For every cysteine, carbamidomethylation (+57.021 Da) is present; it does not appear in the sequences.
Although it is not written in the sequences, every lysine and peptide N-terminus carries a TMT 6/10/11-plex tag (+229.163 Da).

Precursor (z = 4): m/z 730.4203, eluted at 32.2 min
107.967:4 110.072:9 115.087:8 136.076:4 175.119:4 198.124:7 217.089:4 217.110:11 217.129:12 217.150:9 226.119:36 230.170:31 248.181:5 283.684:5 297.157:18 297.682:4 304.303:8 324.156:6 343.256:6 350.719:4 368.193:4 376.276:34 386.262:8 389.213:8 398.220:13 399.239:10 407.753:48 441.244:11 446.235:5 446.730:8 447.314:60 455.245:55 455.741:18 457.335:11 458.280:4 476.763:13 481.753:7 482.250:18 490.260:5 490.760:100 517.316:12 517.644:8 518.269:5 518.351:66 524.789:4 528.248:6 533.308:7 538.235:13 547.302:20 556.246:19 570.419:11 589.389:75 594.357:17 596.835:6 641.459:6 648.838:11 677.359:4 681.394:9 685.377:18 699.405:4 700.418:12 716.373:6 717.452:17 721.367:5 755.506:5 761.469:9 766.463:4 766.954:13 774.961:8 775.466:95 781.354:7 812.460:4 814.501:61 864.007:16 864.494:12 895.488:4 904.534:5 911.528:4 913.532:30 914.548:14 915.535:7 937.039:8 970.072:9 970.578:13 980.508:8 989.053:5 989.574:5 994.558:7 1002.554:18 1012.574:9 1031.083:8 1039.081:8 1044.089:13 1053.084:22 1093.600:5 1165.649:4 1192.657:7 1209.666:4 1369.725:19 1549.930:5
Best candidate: INHSNNAIVKPPEMTPQAAAK
Probability: 99%
Mods: only the fixed ones
Monoisotopic mass: 2917.6416 Da
Intensity explained: 78%
Backbone bonds with an ion: 17 of 20
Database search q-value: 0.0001
Protein match: Splicing regulatory glutamine/lysine-rich protein 1 (Srek1, Q9JKL7)
Location: 140-160
Protein's organism: Rattus norvegicus
Measured neutral mass: 2917.652 Da
Residues the ladder does not order: N2-H3, P11-E13
Annotation: 490.760: b7++, 775.466: b10++, 589.389: y4+, 518.351: y3+, 814.501: y6+, 447.314: y2+, 455.245: b6++, 407.753: y6++, 226.119: internal PQ, 376.276: y1+, 230.170: cleaved tag, 913.532: y13++, 1053.084: b15++, 547.302: b8++, 556.246: internal PPEMT, 1369.725: y11+, 685.377: y11++, 1002.554: b14++, 482.250: b7-NH3++, 297.157: internal PQA, 717.452: y5+, 594.357: b3+, 864.007: y12++, 1044.089: b15-H2O++, 766.954: b10-NH3++, 398.220: b5++, 970.578: y14++ 13C, 700.418: y5-NH3+, 517.316: b10+++, 457.335: internal VK, 570.419: internal IVK, 399.239: y6-NH3++, 970.072: y14++, 110.072: imm(H), 681.394: b4+, 937.039: b13++, 389.213: b5-H2O++, 980.508: b7+, 446.730: b6-NH3++, 1192.657: b9+, 915.535: y7+, 198.124: internal PQ-CO, 481.753: b7-H2O++, 596.835: b9++, 343.256: b1+, 324.156: internal PPE, 641.459: internal AIVK, 1093.600: b8+, 446.235: b6-H2O++, 904.534: y13-H2O++, 1549.930: b10+, 1165.649: b17++, 297.682: b3++, 766.463: b10-H2O++, 458.280: y7++, 350.719: y5-NH3++, 368.193: internal PQAA

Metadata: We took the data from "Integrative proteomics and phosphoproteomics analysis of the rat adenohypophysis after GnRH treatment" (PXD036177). Sampled organism(s): Rattus norvegicus. Conditions of this sample: material: adenohypophysis; multiplexed conditions: negative control and GnRH (gonadorelin) treated. For digestion, trypsin was used. The instrument in this experiment was Q Exactive HF; ions were fragmented by HCD.